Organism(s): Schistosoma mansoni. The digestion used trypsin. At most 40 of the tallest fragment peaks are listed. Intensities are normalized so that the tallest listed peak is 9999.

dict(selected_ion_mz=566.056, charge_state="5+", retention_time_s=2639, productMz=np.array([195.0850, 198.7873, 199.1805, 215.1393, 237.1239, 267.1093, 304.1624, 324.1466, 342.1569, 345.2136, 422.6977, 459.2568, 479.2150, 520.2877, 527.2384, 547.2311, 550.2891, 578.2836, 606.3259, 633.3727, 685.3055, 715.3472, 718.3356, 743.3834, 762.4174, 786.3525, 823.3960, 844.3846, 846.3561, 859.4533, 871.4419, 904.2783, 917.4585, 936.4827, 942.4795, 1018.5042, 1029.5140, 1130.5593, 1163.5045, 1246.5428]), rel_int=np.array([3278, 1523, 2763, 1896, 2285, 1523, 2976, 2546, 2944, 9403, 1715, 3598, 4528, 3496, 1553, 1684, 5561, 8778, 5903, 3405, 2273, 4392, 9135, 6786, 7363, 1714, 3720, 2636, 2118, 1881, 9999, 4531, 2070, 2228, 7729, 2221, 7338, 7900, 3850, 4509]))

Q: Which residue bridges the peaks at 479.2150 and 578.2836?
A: The distance between the peaks is 99.0686, which fits the residue mass of valine (V), 99.0684.

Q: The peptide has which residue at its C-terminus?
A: K, that is, lysine.

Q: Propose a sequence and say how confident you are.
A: HGFHVHEFGDTTNGC[+57.0215]TSAGAHFNPTK
Confidence in the match: 99%

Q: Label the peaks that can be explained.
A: [(871.4419, "y8"), (345.2136, "y3"), (578.2836, "b5"), (1130.5593, "y11"), (942.4795, "y9"), (1029.5140, "y10"), (743.3834, "y6"), (606.3259, "y5"), (550.2891, "a5"), (479.2150, "b4"), (1246.5428, "b11-H2O"), (715.3472, "b6"), (1163.5045, "b10"), (459.2568, "y4"), (195.0850, "b2"), (342.1569, "b3"), (844.3846, "b7"), (324.1466, "b3-H2O"), (422.6977, "b7++"), (527.2384, "y24^5"), (267.1093, "int. HE")]